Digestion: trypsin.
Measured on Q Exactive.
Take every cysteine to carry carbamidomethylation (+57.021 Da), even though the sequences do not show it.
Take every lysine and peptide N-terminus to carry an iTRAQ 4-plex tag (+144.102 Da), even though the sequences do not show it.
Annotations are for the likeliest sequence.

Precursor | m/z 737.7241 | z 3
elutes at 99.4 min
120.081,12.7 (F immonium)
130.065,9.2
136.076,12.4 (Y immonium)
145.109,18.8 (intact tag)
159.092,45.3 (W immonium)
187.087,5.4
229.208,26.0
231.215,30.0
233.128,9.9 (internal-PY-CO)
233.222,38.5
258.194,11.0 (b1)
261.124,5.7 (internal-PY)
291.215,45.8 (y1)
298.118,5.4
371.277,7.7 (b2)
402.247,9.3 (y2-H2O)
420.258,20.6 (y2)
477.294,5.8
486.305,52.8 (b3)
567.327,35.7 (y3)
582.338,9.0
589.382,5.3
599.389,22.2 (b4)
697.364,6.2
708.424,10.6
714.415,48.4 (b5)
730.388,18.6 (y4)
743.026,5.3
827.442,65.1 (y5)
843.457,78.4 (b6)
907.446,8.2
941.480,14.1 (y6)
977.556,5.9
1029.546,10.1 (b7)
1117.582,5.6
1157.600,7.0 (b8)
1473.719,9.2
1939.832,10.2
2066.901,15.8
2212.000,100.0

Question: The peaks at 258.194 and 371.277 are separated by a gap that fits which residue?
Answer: The gap amounts to 113.083; the matching residue is leucine or isoleucine (L/I) at residue mass 113.084.

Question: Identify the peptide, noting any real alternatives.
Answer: LIDIDEWQINPYFEK
Estimated probability: 99%